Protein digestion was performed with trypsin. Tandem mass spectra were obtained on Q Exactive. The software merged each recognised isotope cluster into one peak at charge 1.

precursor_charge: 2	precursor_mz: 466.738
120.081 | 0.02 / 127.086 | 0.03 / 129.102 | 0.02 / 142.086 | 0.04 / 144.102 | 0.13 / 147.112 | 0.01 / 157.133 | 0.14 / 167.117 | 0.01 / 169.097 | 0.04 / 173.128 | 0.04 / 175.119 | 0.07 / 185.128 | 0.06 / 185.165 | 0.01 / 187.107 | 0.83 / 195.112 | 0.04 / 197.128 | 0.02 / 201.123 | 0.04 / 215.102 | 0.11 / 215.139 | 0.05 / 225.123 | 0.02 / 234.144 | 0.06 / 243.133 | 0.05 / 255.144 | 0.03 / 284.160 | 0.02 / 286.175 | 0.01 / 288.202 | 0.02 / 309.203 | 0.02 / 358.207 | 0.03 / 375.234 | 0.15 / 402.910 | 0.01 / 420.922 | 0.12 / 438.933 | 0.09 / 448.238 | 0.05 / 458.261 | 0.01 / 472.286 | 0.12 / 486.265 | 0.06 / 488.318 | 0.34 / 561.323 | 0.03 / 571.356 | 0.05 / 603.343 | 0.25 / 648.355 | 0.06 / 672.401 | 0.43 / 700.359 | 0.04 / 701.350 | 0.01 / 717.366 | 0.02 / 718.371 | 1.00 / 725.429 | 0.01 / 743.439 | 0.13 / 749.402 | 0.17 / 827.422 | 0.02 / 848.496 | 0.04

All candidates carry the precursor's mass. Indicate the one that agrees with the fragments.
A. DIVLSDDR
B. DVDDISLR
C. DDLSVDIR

Option B. In terms of matched b and y ions, the counts are 1 for A, 7 for B and 2 for C.

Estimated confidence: confident
Ion assignments: 175.119 y1, 288.202 y2, 375.234 y3, 488.318 y4, 603.343 y5, 718.371 y6, 215.102 b2, 358.207 y3-NH3, 700.359 y6-H2O, 701.350 y6-NH3, 187.107 a2, 173.128 internal IS-CO, 201.123 internal IS